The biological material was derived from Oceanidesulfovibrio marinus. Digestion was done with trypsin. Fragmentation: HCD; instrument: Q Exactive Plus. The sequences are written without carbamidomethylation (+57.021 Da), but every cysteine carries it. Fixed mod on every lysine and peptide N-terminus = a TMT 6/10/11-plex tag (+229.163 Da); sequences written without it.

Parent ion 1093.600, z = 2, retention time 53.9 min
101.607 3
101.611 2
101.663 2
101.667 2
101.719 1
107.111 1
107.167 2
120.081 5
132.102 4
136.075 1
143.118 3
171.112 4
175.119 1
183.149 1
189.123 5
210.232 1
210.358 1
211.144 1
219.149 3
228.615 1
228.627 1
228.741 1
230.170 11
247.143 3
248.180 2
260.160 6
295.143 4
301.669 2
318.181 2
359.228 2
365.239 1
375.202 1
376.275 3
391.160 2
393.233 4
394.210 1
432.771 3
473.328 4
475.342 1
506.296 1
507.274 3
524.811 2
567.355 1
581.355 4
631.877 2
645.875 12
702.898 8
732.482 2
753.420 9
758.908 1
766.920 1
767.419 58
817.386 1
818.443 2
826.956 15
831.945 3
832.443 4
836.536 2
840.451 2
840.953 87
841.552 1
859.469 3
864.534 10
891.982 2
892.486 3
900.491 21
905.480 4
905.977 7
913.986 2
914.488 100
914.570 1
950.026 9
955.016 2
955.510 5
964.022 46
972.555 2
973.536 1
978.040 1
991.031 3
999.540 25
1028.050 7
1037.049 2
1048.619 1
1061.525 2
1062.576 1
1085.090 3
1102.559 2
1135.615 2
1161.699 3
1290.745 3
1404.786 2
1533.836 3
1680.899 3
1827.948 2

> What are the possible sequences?
YNKPSLENEFFVAGI
Confidence: confident, 99%
Other candidates: none

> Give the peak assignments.
b11++	914.488
b10++	840.953
b9++	767.419
b12++	964.022
b13++	999.540
b7++	645.875
whole tag	230.170
b3+	864.534
b8++	702.898
b14++	1028.050
b11-NH3++	905.977
y3+	260.160
b12-NH3++	955.510
y2+	189.123
imm F	120.081
internal-FF	295.143
y1+	132.102
y2-H2O+	171.112
b10-NH3++	832.443
b1+	393.233
b11-H2O++	905.480
b9+	1533.836
b10+	1680.899
b2+	507.274
internal-FV	247.143
internal-FV-CO	219.149
b13-NH3++	991.031
b7+	1290.745
b6+	1161.699
b10-H2O++	831.945
precursor-NH3++	1085.090
b12-H2O++	955.016
a3+	836.536
internal-FVA	318.181
y4+	359.228
b8+	1404.786
internal-NEF	391.160
imm Y	136.075
internal-FFV	394.210
b5+	1048.619
y5+	506.296
internal-FVAG	375.202
b9-NH3++	758.908
a1+	365.239

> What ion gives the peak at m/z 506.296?
Ion y5+ is the peak at m/z 506.296: the last 5 residues (FVAGI), charge 1+.

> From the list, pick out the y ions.
y1, y2, y3, y4 and y5.

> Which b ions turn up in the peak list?
b1, b2, b3, b5, b6, b7, b8, b9, b10, b11, b12, b13 and b14.

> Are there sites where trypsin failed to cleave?
None.